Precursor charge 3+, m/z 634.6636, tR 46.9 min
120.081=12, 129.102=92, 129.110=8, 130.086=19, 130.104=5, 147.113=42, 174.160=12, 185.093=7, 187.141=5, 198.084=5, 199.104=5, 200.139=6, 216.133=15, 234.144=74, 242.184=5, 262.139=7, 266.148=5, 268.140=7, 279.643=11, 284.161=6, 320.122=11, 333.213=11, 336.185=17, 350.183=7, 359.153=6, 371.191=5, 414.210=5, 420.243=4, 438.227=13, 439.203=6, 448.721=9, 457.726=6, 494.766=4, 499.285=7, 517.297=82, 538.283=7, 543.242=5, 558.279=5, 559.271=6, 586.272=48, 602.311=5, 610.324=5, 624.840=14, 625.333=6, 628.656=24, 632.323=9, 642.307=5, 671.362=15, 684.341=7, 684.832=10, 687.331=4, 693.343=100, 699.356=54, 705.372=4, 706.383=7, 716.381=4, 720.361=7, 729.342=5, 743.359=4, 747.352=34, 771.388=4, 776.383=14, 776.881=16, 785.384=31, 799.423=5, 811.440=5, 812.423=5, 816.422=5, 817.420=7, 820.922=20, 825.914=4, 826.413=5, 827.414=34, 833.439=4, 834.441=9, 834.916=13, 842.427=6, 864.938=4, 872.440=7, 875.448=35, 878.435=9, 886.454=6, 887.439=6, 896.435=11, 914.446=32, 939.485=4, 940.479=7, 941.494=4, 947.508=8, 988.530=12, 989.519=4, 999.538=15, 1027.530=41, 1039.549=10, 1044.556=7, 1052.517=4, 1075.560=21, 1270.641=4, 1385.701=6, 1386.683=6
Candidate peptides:
- (pyro)-QRNGFIQSLKDDPSVSK 0.99
Modifications: cyclisation to pyroglutamate on the N-terminus
Calculated mass: 1900.9643 Da
Error: +2.5 ppm
Backbone bonds with an ion: 14 of 16
Protein: Immunoglobulin G-binding protein A (spa, P38507)
Protein positions: 295-311
Observed mass: 1900.969 Da
Residues whose order the peaks leave open: Q1-R2, N3-G4
Identified fragments:
693.343	b12^2+
129.102	y1-H2O
517.297	y5
234.144	y2
699.356	b6
586.272	b5
147.113	y1
1027.530	b9
875.448	y8
827.414	b7
747.352	y7
914.446	b8
785.384	b14^2+
628.656	p-H2O^3+
1075.560	y10
130.086	y1-NH3
776.881	b14-H2O^2+ isotope
671.362	a6
216.133	y2-H2O
999.538	a9
776.383	b14-H2O^2+
438.227	y8^2+
834.916	b15^2+
120.081	imm(F)
988.530	y9
333.213	y3
896.435	b8-H2O
684.832	b12-NH3^2+
878.435	b16^2+
448.721	b8-H2O^2+
632.323	y6
350.183	b6^2+
499.285	y5-H2O
538.283	y10^2+
684.341	b12-H2O^2+
268.140	b2
185.093	int PS
284.161	int PSV
886.454	a8
457.726	b8^2+
359.153	int KDD
439.203	b4
130.104	y1-H2O isotope
242.184	int LK
414.210	b7^2+
799.423	a7
266.148	int PSV-H2O
729.342	y7-H2O
558.279	a5
371.191	int PSVS
826.413	b15-NH3^2+
602.311	y11^2+
494.766	y9^2+
1270.641	b11
420.243	y4
825.914	b15-H2O^2+

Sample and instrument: Digestion enzyme: trypsin. Fragmentation was done with HCD.